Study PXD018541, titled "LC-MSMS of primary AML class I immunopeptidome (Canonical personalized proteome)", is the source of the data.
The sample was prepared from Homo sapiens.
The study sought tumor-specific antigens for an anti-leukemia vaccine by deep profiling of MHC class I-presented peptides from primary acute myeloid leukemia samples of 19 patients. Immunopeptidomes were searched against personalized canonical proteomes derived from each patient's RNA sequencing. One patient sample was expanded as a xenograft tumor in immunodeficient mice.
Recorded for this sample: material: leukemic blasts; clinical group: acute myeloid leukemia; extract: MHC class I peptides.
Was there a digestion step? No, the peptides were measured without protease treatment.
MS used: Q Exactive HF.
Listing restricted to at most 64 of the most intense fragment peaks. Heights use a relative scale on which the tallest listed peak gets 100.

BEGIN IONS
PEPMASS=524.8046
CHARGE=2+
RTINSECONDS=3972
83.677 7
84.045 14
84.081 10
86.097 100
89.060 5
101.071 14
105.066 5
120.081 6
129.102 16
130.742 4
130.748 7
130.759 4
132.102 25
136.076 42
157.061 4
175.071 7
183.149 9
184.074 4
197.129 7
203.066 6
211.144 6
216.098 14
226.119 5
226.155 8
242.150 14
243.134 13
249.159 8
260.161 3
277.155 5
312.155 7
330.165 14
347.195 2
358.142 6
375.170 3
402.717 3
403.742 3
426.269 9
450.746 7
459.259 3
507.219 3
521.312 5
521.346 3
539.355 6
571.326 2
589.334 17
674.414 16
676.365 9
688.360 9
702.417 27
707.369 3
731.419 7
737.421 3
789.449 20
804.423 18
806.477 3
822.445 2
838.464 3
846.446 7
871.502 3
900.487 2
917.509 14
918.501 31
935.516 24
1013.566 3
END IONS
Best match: LPKSIYSQI
Conf.: 99%
Calculated monoisotopic mass: 1047.5964 Da; Mass error: -1.7 ppm; Intensity explained: 71%; Cleavages seen: 7 of 8; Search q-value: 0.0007; Protein match: DDB1- and CUL4-associated factor 13 (DCAF13, Q9NV06); Order not fixed by the main ion series: K3-S4
Annotation: y1 (132.102) | y2 (260.161) | y3 (347.195) | y7 (838.464) | y8 (935.516) | b2 (211.144) | b4 (426.269) | b5 (539.355) | b6 (702.417) | b7 (789.449) | b8 (917.509) | b8++ (459.259) | y2-H2O (242.150) | y2-NH3 (243.134) | y3-NH3 (330.165) | y8-NH3 (918.501) | b5-H2O (521.346) | b8-NH3 (900.487) | b8-NH3++ (450.746) | a2 (183.149) | int(SQ) (216.098) | int(PK) (226.155) | int(IY-CO) (249.159) | int(IY) (277.155) | int(PKSIY) (589.334) | int(PKSIYS) (676.365) | imm Q-NH3 (84.045) | imm K-NH3 (84.081) | imm L/I (86.097) | imm Q (101.071) | imm Y (136.076)